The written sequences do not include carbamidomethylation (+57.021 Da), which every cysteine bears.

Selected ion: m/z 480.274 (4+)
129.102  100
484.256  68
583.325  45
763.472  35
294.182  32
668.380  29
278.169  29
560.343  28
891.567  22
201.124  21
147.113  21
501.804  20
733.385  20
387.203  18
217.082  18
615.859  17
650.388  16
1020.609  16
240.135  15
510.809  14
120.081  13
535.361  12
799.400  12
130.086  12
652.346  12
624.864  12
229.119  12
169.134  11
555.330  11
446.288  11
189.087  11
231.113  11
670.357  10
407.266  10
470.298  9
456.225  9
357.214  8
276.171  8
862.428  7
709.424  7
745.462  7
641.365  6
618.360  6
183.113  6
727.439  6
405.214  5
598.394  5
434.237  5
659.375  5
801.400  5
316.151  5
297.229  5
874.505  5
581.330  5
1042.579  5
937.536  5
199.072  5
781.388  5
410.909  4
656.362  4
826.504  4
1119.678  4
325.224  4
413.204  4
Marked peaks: y1+ at 147.113 | y2+ at 294.182 | y3+ at 407.266 | y4+ at 535.361 | y5+ at 650.388 | y6+ at 763.472 | y7+ at 891.567 | y7++ at 446.288 | y8+ at 1020.609 | y8++ at 510.809 | y9+ at 1119.678 | y9++ at 560.343 | y10++ at 624.864 | y11++ at 668.380 | b3+ at 387.203 | b4+ at 484.256 | b5+ at 583.325 | b6+ at 670.357 | b7+ at 799.400 | y1-H2O+ at 129.102 | y1-NH3+ at 130.086 | y2-H2O+ at 276.171 | y6-H2O+ at 745.462 | y8-H2O++ at 501.804 | y10-H2O++ at 615.859 | y11-H2O++ at 659.375 | b6-H2O+ at 652.346 | b7-H2O+ at 781.388 | a2+ at 231.113 | a5+ at 555.330 | int(SE-CO) at 189.087 | int(SE-H2O) at 199.072 | int(EV-CO) at 201.124 | int(SE) at 217.082 | int(EV) at 229.119 | int(VSE) at 316.151 | int(KPV) at 325.224 | int(VEK) at 357.214 | int(PVSE) at 413.204 | int(VEKL) at 470.298 | F immonium at 120.081
Possible identities:
- (pyro)-EFKPVSEVEKLDKIFK (99%)
Formula: C91H144N20O25; Theoretical neutral mass: 1917.0611 Da

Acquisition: organism=Borreliella burgdorferi. The sample: run type: fraction series; strain: B31-5A4; extract: total proteome, high pH reversed-phase fractionation; fraction: fraction 8.